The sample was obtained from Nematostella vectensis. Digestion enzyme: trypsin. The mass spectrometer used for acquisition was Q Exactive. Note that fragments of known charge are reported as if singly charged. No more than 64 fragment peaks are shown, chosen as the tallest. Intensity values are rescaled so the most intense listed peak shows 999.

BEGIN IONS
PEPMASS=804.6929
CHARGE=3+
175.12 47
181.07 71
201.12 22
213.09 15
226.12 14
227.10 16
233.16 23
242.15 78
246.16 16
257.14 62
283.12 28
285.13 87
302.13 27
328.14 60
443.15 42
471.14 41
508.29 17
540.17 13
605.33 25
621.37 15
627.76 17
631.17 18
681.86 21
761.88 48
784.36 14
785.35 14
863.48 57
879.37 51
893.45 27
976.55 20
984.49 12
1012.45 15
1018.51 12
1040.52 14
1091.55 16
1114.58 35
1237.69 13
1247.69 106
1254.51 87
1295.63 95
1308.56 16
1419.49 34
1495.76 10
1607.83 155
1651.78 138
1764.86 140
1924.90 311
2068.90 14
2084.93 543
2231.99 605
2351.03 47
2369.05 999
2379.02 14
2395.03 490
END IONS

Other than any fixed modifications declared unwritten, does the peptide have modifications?
Yes. To be listed: carbamylation on the N-terminus, carbamidomethylation on C3, carbamidomethylation on C4 and carbamidomethylation on C7.

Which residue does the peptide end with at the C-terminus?
That is arginine (R).

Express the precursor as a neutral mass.
Take the m/z, subtract 1.00728, multiply what remains by 3, and you get 2411.057 Da.

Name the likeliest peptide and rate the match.
[Carbamyl]-HFC[Carbamidomethyl]C[Carbamidomethyl]LEC[Carbamidomethyl]DRDLGGQLYVAR, 0.85; else other, 0.15

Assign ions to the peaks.
y1 (175.12); y2 (246.16); y4 (508.29); y5 (621.37); y8 (863.48); y9 (976.55); y11 (1247.69); y12²⁺ (681.86); y13²⁺ (761.88); y14 (1651.78); y15 (1764.86); y16 (1924.90); y17 (2084.93); y18 (2231.99); b1 (181.07); b2 (328.14); b10-NH3 (1419.49); int(QL) (242.15)

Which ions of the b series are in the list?
b1 and b2.

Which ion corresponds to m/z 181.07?
The peak at m/z 181.07 is the ion b1, which here means the first residue (H), charge 1+.

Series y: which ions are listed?
y1, y2, y4, y5, y8, y9, y11, y12, y13, y14, y15, y16, y17 and y18.